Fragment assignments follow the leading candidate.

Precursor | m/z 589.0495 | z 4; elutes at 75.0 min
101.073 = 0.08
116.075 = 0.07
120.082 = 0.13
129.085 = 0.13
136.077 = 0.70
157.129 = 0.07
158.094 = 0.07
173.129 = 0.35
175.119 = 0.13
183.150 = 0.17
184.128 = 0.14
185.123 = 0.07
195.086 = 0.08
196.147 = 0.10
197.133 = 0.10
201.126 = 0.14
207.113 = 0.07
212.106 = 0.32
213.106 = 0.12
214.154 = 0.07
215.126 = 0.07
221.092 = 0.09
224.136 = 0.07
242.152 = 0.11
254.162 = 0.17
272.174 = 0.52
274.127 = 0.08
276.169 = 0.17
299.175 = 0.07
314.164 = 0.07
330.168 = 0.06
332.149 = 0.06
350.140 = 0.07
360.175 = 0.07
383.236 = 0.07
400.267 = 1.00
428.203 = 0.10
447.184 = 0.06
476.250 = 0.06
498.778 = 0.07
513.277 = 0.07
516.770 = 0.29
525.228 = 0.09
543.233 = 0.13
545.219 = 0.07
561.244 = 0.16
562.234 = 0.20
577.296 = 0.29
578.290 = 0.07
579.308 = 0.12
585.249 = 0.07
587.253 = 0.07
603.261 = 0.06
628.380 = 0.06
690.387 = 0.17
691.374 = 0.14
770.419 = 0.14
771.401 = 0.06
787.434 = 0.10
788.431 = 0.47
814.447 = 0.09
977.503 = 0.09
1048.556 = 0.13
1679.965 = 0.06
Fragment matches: 400.267 [y3], 628.380 [y5], 814.447 [y7], 977.503 [y8], 1048.556 [y9], 201.126 [b2], 330.168 [b3], 603.261 [b6], 383.236 [y3-NH3], 585.249 [b6-H2O], 173.129 [a2], 299.175 [internal NAI], 476.250 [internal QIAY], 136.077 [Imm-Y]
First choice: TVETDGYNAIQIAYGEIDPRK [90%]
PTMs: none
Monoisotopic mass: 2352.1598 Da
Precursor error: +3.9 ppm
Cleavages seen: 8 of 20
Precursor neutral mass: 2352.169 Da

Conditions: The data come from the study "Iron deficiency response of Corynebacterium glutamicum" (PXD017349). Species sampled: Corynebacterium glutamicum ATCC 13032. The study examines how the soil bacterium Corynebacterium glutamicum adjusts its proteome to iron limitation during growth in glucose minimal medium. Wild-type cells were grown with regular (36 µM) or low (1 µM) iron in biological triplicates, with technical replicates, and harvested in late exponential phase. They were analysed by shotgun nanoLC-MS/MS and SWATH-MS quantification. The enzyme used for digestion was trypsin. Spectra from TripleTOF 6600.